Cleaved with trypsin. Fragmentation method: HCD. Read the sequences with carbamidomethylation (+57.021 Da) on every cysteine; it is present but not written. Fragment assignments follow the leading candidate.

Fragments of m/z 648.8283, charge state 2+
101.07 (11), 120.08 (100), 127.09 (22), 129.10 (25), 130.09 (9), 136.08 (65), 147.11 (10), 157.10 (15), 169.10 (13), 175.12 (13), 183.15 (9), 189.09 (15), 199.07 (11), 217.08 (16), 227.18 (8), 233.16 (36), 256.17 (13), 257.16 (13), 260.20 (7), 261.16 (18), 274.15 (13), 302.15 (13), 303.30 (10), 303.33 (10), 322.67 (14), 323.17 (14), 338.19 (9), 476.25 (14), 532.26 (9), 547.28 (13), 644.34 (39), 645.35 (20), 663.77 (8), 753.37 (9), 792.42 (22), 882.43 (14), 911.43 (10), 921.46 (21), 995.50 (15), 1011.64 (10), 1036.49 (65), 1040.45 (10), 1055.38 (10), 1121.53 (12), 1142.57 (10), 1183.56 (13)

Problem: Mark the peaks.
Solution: 175.12 = y1, 532.26 = y4, 645.35 = y5, 792.42 = y6, 921.46 = y7, 1036.49 = y8, 1183.56 = y9, 261.16 = b2, 233.16 = a2, 120.08 = imm(F)

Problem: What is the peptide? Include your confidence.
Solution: {"LFDEFLDLER": 0.99}

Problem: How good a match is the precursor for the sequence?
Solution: Error in ppm: +1.8 (calculated m/z 648.8272).